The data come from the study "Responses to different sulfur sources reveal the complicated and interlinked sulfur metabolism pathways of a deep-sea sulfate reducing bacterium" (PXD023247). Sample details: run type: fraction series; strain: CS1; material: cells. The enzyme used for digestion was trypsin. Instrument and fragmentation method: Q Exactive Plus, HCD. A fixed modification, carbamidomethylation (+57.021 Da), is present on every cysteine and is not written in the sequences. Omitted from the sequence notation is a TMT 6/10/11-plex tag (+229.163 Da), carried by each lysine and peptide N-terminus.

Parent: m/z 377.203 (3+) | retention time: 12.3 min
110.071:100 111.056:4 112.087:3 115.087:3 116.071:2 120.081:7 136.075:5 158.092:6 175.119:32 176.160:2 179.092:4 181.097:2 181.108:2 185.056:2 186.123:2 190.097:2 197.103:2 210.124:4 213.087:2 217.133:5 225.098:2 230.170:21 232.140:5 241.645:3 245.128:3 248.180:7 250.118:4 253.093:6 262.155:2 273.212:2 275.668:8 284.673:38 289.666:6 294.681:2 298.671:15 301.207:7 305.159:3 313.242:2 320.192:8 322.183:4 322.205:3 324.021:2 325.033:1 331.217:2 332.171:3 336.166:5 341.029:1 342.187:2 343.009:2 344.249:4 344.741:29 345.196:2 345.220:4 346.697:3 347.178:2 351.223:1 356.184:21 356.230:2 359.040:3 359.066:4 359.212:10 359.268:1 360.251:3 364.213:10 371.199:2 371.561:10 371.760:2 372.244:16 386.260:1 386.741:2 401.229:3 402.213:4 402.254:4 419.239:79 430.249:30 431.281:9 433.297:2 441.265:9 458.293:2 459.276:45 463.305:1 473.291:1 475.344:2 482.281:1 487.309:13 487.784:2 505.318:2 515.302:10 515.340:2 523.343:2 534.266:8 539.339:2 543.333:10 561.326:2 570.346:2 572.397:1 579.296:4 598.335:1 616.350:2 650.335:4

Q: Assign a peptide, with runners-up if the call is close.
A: AASHDPFR
Confidence: 99%

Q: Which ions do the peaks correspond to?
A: immonium H at 110.071; y3 at 419.239; b3 at 459.276; y1 at 175.119; cleaved tag at 230.170; b5²⁺ at 356.184; b2 at 372.244; b4²⁺ at 298.671; b3-H2O at 441.265; a3 at 431.281; y4 at 534.266; b1 at 301.207; immonium F at 120.081; b4-H2O²⁺ at 289.666; HD internal at 253.093; y1-NH3 at 158.092; y5²⁺ at 336.166; PF-CO internal at 217.133; y3-NH3 at 402.213; y2 at 322.183; a2 at 344.249; y3²⁺ at 210.124; y2-NH3 at 305.159; y3-H2O at 401.229; PF internal at 245.128; immonium R-NH3 at 112.087; b5-H2O²⁺ at 347.178; parent-H2O³⁺ at 371.199; a1 at 273.212; SH-CO internal at 197.103; DP internal at 213.087; SH internal at 225.098

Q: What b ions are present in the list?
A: b1, b2, b3, b4 and b5.

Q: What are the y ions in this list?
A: y1, y2, y3, y4 and y5.

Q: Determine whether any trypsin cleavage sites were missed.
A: It has none.